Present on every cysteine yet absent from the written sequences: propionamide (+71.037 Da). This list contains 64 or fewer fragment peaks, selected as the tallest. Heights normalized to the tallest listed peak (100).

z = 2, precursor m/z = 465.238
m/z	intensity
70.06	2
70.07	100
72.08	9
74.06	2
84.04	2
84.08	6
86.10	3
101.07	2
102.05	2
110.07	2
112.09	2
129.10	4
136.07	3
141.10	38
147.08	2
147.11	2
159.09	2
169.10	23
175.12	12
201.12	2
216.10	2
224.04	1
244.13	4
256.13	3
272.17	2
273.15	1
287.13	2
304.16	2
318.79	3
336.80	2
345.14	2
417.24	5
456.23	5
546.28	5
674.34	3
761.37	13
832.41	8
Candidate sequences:
* PASQEIER - 0.99
Modifications: none | Cleavages seen: 7 of 7 | Protein's organism: Homo sapiens | Precursor neutral mass: 928.461 Da | Peptide ends: one end was not made by the enzyme | Residues whose order the peaks leave open: none
Identified fragments:
70.07	immonium P
84.04	immonium E-H2O
86.10	immonium L/I
101.07	immonium Q
102.05	immonium E
112.09	immonium R-NH3
141.10	a2
169.10	b2
175.12	y1
216.10	internal-SQ
256.13	b3
287.13	y2-NH3
304.16	y2
345.14	internal-SQE
417.24	y3
456.23	precursor-H2O++
546.28	y4
674.34	y5
761.37	y6
832.41	y7

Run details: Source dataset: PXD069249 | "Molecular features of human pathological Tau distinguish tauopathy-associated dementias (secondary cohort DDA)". The sample under study is from Homo sapiens. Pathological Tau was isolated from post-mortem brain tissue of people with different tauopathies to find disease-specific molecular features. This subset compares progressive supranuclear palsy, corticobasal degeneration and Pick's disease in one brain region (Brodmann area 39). The sample: material: brain tissue, Brodmann area 39; extract: sarkosyl-insoluble fraction; clinical group: corticobasal degeneration. The digestion used trypsin. Spectra were acquired by HCD fragmentation; the instrument was Q Exactive HF.